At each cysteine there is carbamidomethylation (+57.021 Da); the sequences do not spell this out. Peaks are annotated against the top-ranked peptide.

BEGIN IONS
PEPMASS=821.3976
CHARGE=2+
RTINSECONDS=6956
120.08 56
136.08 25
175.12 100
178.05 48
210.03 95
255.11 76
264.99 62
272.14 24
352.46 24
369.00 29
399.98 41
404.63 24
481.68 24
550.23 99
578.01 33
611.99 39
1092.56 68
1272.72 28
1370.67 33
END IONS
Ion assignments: y1 (175.12), b4 (550.23), b2-NH3 (255.11), imm F (120.08), y11 (1370.67), imm Y (136.08), b2 (272.14)
Best candidate: DRYDTEEVAQFLR
Conf.: 0.90
PTMs: none
Calculated mass: 1640.7794 Da
Cleavages seen: 3 of 12
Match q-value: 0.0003
From protein: Uncharacterized protein (LtaPh_3300100, A0A640KW45)
Residues: 315-327
Precursor neutral mass: 1640.781 Da
Stretches of unproven order: D1-R2, Y3-D4, T5-L12

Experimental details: Organisms in this study: Leishmania tarentolae and Trypanosoma cruzi cruzi. Peptides were produced with trypsin as the protease. Acquisition was done on Q Exactive.